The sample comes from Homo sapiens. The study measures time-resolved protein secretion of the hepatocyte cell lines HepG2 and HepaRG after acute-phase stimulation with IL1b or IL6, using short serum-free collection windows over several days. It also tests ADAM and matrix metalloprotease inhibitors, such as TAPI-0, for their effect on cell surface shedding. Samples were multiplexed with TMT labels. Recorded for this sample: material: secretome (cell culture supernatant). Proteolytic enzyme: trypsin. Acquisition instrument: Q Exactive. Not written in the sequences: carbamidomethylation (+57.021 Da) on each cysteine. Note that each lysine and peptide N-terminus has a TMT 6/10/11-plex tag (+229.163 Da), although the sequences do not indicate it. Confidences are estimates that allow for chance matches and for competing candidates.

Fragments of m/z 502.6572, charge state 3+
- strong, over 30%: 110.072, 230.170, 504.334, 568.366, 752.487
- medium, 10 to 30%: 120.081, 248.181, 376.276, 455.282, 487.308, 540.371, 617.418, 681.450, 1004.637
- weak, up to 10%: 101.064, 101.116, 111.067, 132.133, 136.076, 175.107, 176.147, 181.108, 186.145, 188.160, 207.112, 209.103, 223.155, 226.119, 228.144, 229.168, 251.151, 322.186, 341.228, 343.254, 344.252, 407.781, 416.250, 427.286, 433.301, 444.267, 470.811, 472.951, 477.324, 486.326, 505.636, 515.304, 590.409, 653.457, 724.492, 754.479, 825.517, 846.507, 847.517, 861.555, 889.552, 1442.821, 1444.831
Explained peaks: y1 +K at 376.276; y2 +Q at 504.334; y3 +I at 617.418; y4 +H at 754.479; y5 +A at 825.517; b2 +PQ at 455.282; b3 +I at 568.366; b4 +I at 681.450; b5 +A at 752.487; b6 +H at 889.552; y2-H2O at 486.326; y2-NH3 at 487.308; a2 at 427.286; a3 at 540.371; a4 at 653.457; a5 at 724.492; a6 at 861.555; internal AH-CO at 181.108; internal AH at 209.103; internal HI-CO at 223.155; internal HI at 251.151; internal IAH at 322.186; immonium H at 110.072; cleaved tag at 230.170
Sequence: PQIIAHIQK
Match confidence: 99%
Elemental formula: C64[13C]8H122N16[15N]2O16
Calculated monoisotopic mass: 1504.9495 Da
Precursor mass error: +0.2 ppm
Observed mass: 1504.950 Da
Order taken from the database: P1-Q2